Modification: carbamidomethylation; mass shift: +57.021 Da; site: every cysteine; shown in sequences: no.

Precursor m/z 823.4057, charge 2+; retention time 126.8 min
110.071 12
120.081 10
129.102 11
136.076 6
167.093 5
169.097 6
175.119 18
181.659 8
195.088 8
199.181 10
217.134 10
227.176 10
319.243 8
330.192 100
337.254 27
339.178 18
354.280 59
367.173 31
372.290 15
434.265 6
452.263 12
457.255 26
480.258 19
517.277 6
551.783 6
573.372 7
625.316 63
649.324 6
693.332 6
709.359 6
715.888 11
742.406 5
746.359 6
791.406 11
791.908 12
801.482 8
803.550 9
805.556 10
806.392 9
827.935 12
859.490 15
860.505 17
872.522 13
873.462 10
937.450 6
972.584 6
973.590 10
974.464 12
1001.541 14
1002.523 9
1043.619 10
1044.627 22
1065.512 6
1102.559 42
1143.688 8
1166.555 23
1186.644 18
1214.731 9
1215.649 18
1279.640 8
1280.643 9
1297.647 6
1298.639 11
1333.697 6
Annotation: y1 +R (175.119) | y5 (693.332) | y7 +MI (937.450) | y8 +Q (1065.512) | y9 +T (1166.555) | y10 +I (1279.640) | b4 (367.173) | b5 +I (480.258) | b7 +TQ (709.359) | y6-CH4SO (742.406) | y9-CH4SO (1102.559) | y10-CH4SO (1215.649) | a4 (339.178) | a5 (452.263) | prec-CH4SO^2 (791.406) | immonium H (110.071) | prec-CH4SO^2+i (791.908) | y10+i (1280.643)
Peptide candidates:
- ATGHITQMIEM[Oxidation]IER - 0.85
- ATGHITQM[Oxidation]IEMIER - 0.15
Mods: oxidation on M11; Chemical formula: C68H116N20O23S2; Precursor mass error: +0.3 ppm; Matched intensity: 28%; Cleavages seen: 6 of 13; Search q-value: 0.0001; Protein match: Cysteine--tRNA ligase (cysS, P9WFW1); Species: Mycobacterium tuberculosis; Observed mass: 1644.797 Da; Order not shown by the fragments: A1-H4, M8-I9, E10-E13

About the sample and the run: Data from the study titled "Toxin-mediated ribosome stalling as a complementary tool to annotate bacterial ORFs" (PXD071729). Organism: Mycobacterium tuberculosis H37Rv. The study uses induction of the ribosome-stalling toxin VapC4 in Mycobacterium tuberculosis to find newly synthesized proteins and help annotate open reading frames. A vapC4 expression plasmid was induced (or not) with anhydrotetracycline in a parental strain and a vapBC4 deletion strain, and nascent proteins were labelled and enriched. The digest was prepared with trypsin. The mass spectrometer used for acquisition was Orbitrap Eclipse.